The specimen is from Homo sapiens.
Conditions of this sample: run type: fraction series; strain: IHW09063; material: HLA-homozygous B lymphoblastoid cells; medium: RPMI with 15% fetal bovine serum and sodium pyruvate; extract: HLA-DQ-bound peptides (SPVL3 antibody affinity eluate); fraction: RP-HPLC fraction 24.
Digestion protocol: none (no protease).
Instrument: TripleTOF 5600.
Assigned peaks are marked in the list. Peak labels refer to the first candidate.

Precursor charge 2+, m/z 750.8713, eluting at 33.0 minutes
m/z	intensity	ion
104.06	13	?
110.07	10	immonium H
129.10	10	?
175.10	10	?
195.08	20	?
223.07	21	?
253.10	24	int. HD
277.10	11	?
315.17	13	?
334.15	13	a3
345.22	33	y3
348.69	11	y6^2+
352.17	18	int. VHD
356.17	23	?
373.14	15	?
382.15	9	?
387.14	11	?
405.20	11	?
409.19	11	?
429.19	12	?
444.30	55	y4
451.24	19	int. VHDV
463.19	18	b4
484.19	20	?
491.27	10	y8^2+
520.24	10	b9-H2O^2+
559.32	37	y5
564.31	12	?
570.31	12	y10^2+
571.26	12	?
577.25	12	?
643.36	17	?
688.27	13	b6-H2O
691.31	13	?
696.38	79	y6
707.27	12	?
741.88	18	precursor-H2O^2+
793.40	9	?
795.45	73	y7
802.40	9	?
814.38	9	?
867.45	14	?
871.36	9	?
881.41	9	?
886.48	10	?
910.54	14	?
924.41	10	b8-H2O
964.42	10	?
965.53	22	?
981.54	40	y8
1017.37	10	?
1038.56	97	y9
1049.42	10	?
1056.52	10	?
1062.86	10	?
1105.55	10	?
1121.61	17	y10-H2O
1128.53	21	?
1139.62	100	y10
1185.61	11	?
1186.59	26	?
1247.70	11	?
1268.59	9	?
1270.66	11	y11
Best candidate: ETMTGWVHDVLGR (confident)
Molecular formula: C65H101N19O20S
Theoretical neutral mass: 1499.7191 Da
Precursor mass error: +6.0 ppm
Intensity explained: 58%
Protein's organism: Homo sapiens